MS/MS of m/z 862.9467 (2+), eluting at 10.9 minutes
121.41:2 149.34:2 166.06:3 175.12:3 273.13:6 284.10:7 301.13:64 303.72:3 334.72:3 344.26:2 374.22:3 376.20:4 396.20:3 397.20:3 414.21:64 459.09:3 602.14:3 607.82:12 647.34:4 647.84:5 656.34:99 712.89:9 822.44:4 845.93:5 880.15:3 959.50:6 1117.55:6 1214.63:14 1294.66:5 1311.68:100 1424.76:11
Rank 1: YHLPPSAHTTFVAQR
How sure: very strong
Modified residues: none
Molecular formula: C79H117N23O21
Calculated monoisotopic mass: 1723.8794 Da
Intensity explained: 89%
Bonds covered: 7 of 14
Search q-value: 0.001
Fragment matches:
y(1): 175.12
a(2): 273.13
b(2): 301.13
y(3): 374.22
b(3)-H2O: 396.20
b(3): 414.21
y(11)++: 607.82
y(12)-H2O++: 647.34
y(12)-H2O++ 13C: 647.84
y(12)++: 656.34
y(13)++: 712.89
y(7): 822.44
y(8): 959.50
y(11): 1214.63
y(12)-NH3: 1294.66
y(12): 1311.68
y(13): 1424.76

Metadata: Conditions of this sample: organism: unclassified Chromatiaceae bacterium; strain: isolate SS13; material: cells. The digestion used trypsin. Spectrometer: Q Exactive HF.